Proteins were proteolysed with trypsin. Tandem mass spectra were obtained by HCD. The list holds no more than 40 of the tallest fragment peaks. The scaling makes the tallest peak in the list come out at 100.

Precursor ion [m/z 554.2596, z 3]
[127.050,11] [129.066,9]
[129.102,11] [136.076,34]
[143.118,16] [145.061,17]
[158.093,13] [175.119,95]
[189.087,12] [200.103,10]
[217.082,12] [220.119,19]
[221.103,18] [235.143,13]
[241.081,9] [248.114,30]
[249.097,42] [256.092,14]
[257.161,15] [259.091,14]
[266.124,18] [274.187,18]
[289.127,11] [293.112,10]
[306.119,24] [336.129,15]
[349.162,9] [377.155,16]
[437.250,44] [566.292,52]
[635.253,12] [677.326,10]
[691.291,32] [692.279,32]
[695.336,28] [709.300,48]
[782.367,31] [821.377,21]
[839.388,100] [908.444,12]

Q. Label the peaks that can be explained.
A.
* 175.119 = y1
* 274.187 = y2
* 437.250 = y3
* 566.292 = y4
* 695.336 = y5
* 782.367 = y6
* 839.388 = y7
* 266.124 = b2
* 709.300 = b9
* 158.093 = y1-NH3
* 257.161 = y2-NH3
* 677.326 = y5-H2O
* 821.377 = y7-H2O
* 248.114 = b2-H2O
* 249.097 = b2-NH3
* 306.119 = b3-NH3
* 377.155 = b4-NH3
* 289.127 = b7-H2O 2+
* 635.253 = b8-NH3
* 691.291 = b9-H2O
* 692.279 = b9-NH3
* 127.050 = internal-SG-H2O
* 129.066 = internal-GA
* 145.061 = internal-SG
* 189.087 = internal-SE-CO
* 217.082 = internal-SE
* 241.081 = internal-EE-H2O
* 259.091 = internal-EE
* 293.112 = internal-EY
* 136.076 = immonium Y

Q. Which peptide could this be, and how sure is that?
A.
- QHGASGGGGLGSEEYVR - 99%

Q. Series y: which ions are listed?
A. y1, y2, y3, y4, y5, y6 and y7.